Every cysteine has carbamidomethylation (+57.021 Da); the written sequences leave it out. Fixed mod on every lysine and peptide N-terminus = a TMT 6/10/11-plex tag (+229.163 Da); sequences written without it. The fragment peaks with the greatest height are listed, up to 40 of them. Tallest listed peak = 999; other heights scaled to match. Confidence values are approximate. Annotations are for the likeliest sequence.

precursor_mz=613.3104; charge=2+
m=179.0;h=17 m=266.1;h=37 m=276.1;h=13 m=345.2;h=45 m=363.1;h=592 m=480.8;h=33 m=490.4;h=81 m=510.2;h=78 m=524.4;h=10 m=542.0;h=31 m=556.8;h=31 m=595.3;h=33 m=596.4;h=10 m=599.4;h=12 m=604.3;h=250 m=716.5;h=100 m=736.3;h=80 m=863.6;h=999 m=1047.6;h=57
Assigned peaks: [(179.0, "y1 +C"), (266.1, "y2 +S"), (363.1, "y3 +P"), (510.2, "y4 +F"), (736.3, "y6 +PE"), (490.4, "b2 +FL"), (716.5, "b4 +PE"), (863.6, "b5 +F"), (1047.6, "b7 +PS"), (345.2, "y3-H2O"), (604.3, "precursor-H2O²⁺")]
First choice: FLPEFPSC, probability 99%
Mods: only the fixed ones
Chemical formula: C55[13C]4H85N10[15N]O15S
Monoisotopic mass: 1224.6052 Da
Bonds covered: 5 of 7
From protein: Leucine-rich repeat-containing protein 40 (LRRC40, Q9H9A6)
Specificity: one end was not made by the enzyme
Stretches of unproven order: F1-L2, P3-E4

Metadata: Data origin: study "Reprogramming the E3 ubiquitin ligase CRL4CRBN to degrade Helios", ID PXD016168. The sample was sourced from Homo sapiens. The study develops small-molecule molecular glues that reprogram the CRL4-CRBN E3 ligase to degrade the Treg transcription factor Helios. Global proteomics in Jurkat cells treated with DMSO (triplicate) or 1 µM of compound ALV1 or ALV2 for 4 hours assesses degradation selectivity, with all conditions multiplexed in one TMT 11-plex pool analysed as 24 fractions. The proteins were cleaved with trypsin. Precursors were fragmented using CID; instrument: Orbitrap Fusion Lumos. Fragment tolerance: 0.5 m/z.